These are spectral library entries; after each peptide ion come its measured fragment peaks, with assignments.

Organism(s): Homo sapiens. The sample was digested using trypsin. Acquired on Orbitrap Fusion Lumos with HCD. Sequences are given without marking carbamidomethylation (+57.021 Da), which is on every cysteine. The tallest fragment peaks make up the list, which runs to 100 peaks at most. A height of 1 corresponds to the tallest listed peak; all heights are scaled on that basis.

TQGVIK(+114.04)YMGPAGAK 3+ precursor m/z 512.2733
129.102,0.35 [y1-H2O]
136.075,0.38 [imm. Y]
136.117,0.07
141.102,0.11
147.113,0.12 [y1]
159.093,0.09
175.118,0.12
178.213,0.91
195.076,0.17
228.139,0.10
230.114,0.43 [b2]
233.163,0.11
244.167,0.12
249.158,0.11
271.141,0.13
275.171,0.16 [y3]
279.134,0.20
287.135,0.26 [b3]
386.202,0.21 [b4]
427.101,0.10
435.734,0.10
443.262,0.16 [y5]
490.251,0.16
495.779,0.10
500.284,1.00 [y6]
506.272,0.12 [precursor-H2O+++]
518.768,0.17 [y9++]
564.288,0.17
575.308,0.19 [y10++]
582.102,0.12
585.725,0.12
586.328,0.12
604.329,0.11
621.308,0.15
631.325,0.77 [y7]
632.321,0.19
671.340,0.12
672.342,0.17
733.413,0.13
794.385,0.75 [y8]
1036.524,0.20 [y9]
1072.868,0.14
1127.573,0.12
Est. probability: 0.99

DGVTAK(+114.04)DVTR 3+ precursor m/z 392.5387
110.071,0.09
115.050,0.11
120.080,0.12
121.970,0.04
127.050,0.09
127.086,0.10
129.102,0.39
130.086,0.06
136.649,0.04
141.102,0.16
143.117,0.07
145.060,0.17 [a2]
145.097,0.36 [TA-CO internal]
147.113,0.11
149.023,0.06
159.743,0.05
166.255,0.05
168.640,0.05
170.536,0.06
171.113,0.08
173.055,0.15 [b2]
173.092,0.14 [TA internal]
173.127,0.08 [VT-CO internal]
175.090,0.06
175.119,0.27 [y1]
178.215,0.50
187.108,0.07
201.123,0.15 [VT internal]
209.091,0.07
211.411,0.05
226.119,0.21
241.837,0.06
244.129,0.16 [a3]
259.141,0.10 [y2-NH3]
272.124,0.07 [b3]
276.167,0.38 [y2]
294.480,0.06
315.676,0.06
329.192,0.06
338.191,0.27
358.210,0.08 [y3-NH3]
366.706,0.13 [y5++]
373.713,0.16
375.236,0.46 [y3]
395.725,0.09
402.224,0.16 [y6++]
415.234,0.10
424.236,0.07
470.271,0.07
490.263,1.00 [y4]
618.361,0.13
622.129,0.07
675.379,0.10
689.396,0.08
732.400,0.39 [y5]
734.381,0.10
800.749,0.07
803.438,0.19 [y6]
805.435,0.10
847.456,0.08
876.480,0.06
905.490,0.09
Est. probability: 0.99

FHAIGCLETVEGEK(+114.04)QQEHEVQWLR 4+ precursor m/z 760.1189
175.119,0.15 [y1]
178.207,0.72
178.227,0.69
187.144,0.22
215.573,0.10
221.226,0.10
227.541,0.11
285.135,0.29 [b2]
300.104,0.11
356.172,0.23 [b3]
398.305,0.10
515.248,0.12 [b9++]
686.312,0.31 [b6]
701.404,0.14 [y5]
736.371,0.13
755.865,0.15 [precursor-NH3++++]
797.904,0.18 [y11++]
798.401,0.21 [y11++ M+1]
799.386,0.23 [b7]
830.294,0.18
890.943,0.71 [y13++]
908.459,0.13
918.453,0.15 [y22+++]
928.428,0.21 [b8]
946.457,0.17 [y14-H2O++]
946.958,0.30 [y14-NH3++]
955.460,0.66 [y14++]
955.964,1.00 [y14++ M+1]
967.516,0.21 [y7]
1004.996,0.28 [y15++]
1011.470,0.24 [b9-H2O]
1029.475,0.21 [b9]
1055.517,0.32 [y16++]
1056.015,0.51 [y16++ M+1]
1111.524,0.15 [y17-NH3++]
1120.031,0.17 [y17++]
1120.542,0.25 [y17++ M+1]
1176.675,0.14
1224.622,0.18 [y9]
Est. probability: 0.99

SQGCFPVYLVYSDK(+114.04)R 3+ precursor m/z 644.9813
160.875,0.07
169.133,0.09
173.127,0.10
175.118,0.19 [y1]
175.143,0.09
178.210,1.00
178.230,0.31
178.773,0.09
185.164,0.08
199.181,0.09
215.139,0.24
216.098,0.20 [b2]
237.135,0.11
237.707,0.09
243.135,0.17
417.258,0.36 [y2]
616.307,0.52
619.318,0.39 [y4]
724.878,0.14
732.405,0.24
732.907,0.47
763.370,0.16
764.388,0.11
776.340,0.21 [b7]
782.380,0.99 [y5]
784.407,0.09
788.953,0.29
799.484,0.10
845.988,0.25
881.449,0.56 [y6]
882.440,0.25
910.437,0.31
939.402,0.25 [b8]
994.534,0.31 [y7]
1157.596,0.14 [y8]
1158.598,0.19 [y8 M+1]
1279.278,0.11
1353.715,0.15 [y10]
1712.942,0.11
1908.793,0.12
Est. probability: 0.99